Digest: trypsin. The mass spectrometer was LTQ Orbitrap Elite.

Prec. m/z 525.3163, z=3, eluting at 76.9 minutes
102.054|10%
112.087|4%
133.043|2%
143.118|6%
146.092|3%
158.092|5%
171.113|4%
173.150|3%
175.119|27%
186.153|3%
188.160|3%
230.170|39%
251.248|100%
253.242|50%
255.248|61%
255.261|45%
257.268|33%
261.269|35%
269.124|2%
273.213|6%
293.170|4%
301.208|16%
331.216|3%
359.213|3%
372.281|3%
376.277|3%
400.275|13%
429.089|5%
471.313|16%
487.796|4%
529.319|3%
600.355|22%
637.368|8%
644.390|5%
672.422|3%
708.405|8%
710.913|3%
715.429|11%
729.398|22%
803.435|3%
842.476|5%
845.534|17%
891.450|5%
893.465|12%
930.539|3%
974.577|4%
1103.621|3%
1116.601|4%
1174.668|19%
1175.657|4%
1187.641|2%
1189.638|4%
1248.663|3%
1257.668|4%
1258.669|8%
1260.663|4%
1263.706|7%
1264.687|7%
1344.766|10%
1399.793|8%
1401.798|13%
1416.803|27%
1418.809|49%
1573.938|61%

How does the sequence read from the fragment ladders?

The neutral mass is 1572.927 Da for the 3+ precursor at m/z 525.3163.

y ladder from the C-terminus, baseline water + proton = 19.018:
y1 175.119: +156.101 = R
y? 845.534: +670.415 = unidentified residues
y? 974.577: +129.043 = E
y? 1103.621: +129.044 = E
y? 1174.668: +71.047 = A
MH+ minus the last y ion: 399.27 = a gap (could be A + V, or G + L/I, after taking off the terminal +229.16, in either order)

Beginning at a proton (1.007), read the b ions from the N-terminus:
b1 301.208: +300.201 = A with the terminal +229.16
b2 400.275: +99.067 = V
b3 471.313: +71.038 = A
b4 600.355: +129.042 = E
b5 729.398: +129.043 = E
b6 842.476: +113.078 = L/I

Given the precursor mass, the b ion at 842.476 and the y ion at 175.119 break bonds that are 557.35 apart: unidentified residues

What the steps support is (+229.16)-AVAEEL<gap 557.35>R; they leave the rest open. L = Leu or Ile.

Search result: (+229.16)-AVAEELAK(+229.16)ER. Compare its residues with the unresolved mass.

557.35: AK(+229.16)E, 557.338 by calculation
Calculated mass 1572.924 Da; observed 1572.927 Da.

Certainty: 99%
Fragment annotation: 102.054 -> immonium E, 112.087 -> immonium R-NH3, 158.092 -> y1-NH3, 175.119 -> y1, 230.170 -> cleaved tag, 273.213 -> a1, 301.208 -> b1, 331.216 -> y3^2, 372.281 -> a2, 400.275 -> b2, 471.313 -> b3, 487.796 -> y6^2, 600.355 -> b4, 637.368 -> y9^2, 644.390 -> y3-NH3, 715.429 -> y4-NH3, 729.398 -> b5, 842.476 -> b6, 845.534 -> y5, 974.577 -> y6, 1103.621 -> y7, 1174.668 -> y8, 1399.793 -> b9, 1573.938 -> precursor